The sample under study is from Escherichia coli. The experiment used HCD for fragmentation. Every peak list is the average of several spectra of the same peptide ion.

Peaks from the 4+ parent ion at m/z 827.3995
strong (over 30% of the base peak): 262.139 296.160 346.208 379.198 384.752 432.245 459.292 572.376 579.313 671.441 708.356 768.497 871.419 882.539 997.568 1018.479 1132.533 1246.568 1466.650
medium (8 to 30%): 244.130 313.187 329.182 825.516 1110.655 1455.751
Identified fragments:
y3: 346.208
y4: 459.292
y5: 572.376
y6: 671.441
y7: 768.497
y7 2+: 384.752
y8: 825.516
y9: 882.539
y10: 997.568
y11: 1110.655
b3: 313.187
y3-NH3: 329.182
b3-NH3: 296.160
Plausible peptides:
#1 QALEN[Deamidated]GDEEHGTSVHFVTDELDGGPVILQAK, 0.90
Modified residues: deamidation on N5 | Molecular formula: C142H220N38O53 | Share of listed intensity explained: 50% | Bond coverage: 10 of 30 | Taxon: Escherichia coli